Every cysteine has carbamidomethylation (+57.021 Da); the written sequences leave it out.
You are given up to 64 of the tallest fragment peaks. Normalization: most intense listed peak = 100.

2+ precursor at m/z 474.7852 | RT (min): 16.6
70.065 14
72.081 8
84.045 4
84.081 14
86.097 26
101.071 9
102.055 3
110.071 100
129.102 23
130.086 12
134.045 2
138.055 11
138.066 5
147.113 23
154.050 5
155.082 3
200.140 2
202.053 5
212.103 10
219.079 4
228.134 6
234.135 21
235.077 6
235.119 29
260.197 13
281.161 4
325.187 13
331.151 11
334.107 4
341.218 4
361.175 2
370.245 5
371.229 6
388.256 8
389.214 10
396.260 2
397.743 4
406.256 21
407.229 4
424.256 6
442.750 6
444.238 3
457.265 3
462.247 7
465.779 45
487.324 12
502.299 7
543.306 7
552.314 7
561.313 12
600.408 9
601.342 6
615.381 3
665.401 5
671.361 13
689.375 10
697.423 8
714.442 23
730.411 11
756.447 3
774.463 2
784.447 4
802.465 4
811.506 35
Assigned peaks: y1 at 147.113, y2 at 260.197, y3 at 388.256, y4 at 487.324, y5 at 600.408, y7 at 811.506, y7 2+ at 406.256, b2 at 235.119, b4 at 462.247, b5 at 561.313, b5 2+ at 281.161, b6 at 689.375, b7 at 802.465, y1-H2O at 129.102, y1-NH3 at 130.086, y3-H2O at 370.245, y3-NH3 at 371.229, y6-NH3 at 697.423, y7-NH3 2+ at 397.743, b3-H2O at 331.151, b4-H2O at 444.238, b5-H2O at 543.306, b6-H2O at 671.361, b7-H2O at 784.447, a7 at 774.463, parent-H2O 2+ at 465.779, int. NI-CO at 200.140, int. PN at 212.103, int. NI at 228.134, int. PNI at 325.187, int. IVQ at 341.218, int. PNIV at 424.256, int. PNIVQ at 552.314, int. PNIVQL at 665.401, P immonium at 70.065, V immonium at 72.081, Q-NH3 immonium at 84.045, K-NH3 immonium at 84.081, L/I immonium at 86.097, Q immonium at 101.071, H immonium at 110.071
Top candidate: HPNIVQLK
Match confidence: high
Formula: C43H73N13O11; Calculated monoisotopic mass: 947.5553 Da; Precursor mass error: +0.6 ppm; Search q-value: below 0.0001; Organism: Sordaria macrospora; Order not shown by the fragments: none

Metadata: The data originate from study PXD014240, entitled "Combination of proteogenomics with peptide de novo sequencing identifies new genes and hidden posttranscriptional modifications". Species: Sordaria macrospora. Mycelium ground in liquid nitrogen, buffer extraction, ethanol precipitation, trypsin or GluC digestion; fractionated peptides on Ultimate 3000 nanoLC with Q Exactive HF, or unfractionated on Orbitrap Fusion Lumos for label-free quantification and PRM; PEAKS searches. Sample conditions: strain: R19027 (wild type); genotype: wild type; genome: PRJNA391581; material: mycelium; time: 7 days; medium: BMM liquid medium; method: trypsin digestion, pH 8. Digested with trypsin.